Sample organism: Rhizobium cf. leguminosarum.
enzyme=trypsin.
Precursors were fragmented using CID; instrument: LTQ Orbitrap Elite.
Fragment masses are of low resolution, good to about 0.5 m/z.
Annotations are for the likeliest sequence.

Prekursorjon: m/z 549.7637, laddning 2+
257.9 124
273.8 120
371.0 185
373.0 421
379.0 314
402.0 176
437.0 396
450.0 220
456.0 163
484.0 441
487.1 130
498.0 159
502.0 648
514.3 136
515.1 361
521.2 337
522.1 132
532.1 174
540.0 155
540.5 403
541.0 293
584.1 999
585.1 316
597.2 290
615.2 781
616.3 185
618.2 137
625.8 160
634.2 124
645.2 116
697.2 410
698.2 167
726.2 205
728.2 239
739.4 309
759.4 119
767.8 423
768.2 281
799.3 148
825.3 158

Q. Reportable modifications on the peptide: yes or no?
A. None.

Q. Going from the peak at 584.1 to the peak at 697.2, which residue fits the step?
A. A gap of 113.1 fits leucine or isoleucine (L/I), residue mass 113.1.

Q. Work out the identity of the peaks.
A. y3 at 437.0; y4 at 584.1; y5 at 697.2; y6 at 825.3; b3 at 273.8; b4 at 402.0; b5 at 515.1; b5-NH3 at 498.0; b6-NH3 at 645.2; a6 at 634.2; precursor-H2O++ at 540.5; y4 13C at 585.1; y5 13C at 698.2

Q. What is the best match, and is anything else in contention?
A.
* TGDQIFFDR: 0.99

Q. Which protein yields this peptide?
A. ATP-dependent helicase HrpB (A4U53_21350, A0A179BT05, Rhizobium leguminosarum), residues 582 to 590 (shared; other genes: 11).

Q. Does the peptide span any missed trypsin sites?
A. Count: 0.

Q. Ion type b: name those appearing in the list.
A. b3, b4 and b5.